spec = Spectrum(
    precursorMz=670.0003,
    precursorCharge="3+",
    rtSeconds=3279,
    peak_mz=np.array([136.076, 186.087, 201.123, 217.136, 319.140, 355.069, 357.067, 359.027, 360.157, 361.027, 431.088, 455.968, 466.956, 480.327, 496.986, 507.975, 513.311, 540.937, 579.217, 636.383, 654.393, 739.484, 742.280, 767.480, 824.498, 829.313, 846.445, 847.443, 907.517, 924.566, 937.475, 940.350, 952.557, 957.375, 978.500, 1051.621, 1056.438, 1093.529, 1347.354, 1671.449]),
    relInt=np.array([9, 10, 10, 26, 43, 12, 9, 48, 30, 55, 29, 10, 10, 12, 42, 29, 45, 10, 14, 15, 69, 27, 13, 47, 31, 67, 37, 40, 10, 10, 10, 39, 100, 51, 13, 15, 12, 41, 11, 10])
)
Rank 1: IRPISSIGQVQSYMEHY 0.99
PTMs: none
Monoisotopic mass: 2006.9884 Da
Share of listed intensity explained: 53%
Protein match: Sperm acrosome-associated protein 9 (SPACA9, Q96E40)
Location: 40-56
Species: Homo sapiens
Neutral mass: 2006.979 Da
Peak annotations: 952.557 = b9, 654.393 = b6, 829.313 = y6, 957.375 = y7, 767.480 = b7, 319.140 = y2, 940.350 = y7-NH3, 824.498 = b8, 739.484 = a7, 636.383 = b6-H2O, 1051.621 = b10, 579.217 = y4, 742.280 = y5, 480.327 = b4, 1056.438 = y8, 186.087 = internal GQ, 201.123 = internal IS, 924.566 = a9, 136.076 = Imm-Y

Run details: The sample comes from Homo sapiens. Method used for fragmentation: HCD.